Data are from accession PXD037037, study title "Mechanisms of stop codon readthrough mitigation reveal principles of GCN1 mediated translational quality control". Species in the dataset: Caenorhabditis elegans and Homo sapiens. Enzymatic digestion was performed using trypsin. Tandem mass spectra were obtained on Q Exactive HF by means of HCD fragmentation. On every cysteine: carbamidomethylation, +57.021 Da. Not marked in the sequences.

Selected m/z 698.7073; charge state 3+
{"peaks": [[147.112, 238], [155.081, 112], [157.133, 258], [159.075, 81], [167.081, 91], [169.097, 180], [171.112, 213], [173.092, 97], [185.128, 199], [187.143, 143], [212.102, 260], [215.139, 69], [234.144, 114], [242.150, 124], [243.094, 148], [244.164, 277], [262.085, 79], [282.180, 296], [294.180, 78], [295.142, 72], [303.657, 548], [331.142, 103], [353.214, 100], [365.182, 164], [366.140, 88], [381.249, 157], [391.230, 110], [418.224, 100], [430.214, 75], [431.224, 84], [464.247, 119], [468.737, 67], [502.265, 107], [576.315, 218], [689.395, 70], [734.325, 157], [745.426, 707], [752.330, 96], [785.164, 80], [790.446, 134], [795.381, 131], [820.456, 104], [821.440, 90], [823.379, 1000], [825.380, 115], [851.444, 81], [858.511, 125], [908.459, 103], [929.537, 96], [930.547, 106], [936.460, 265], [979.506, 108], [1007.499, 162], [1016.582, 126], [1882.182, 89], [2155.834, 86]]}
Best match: unassigned
Observed mass: 2093.100 Da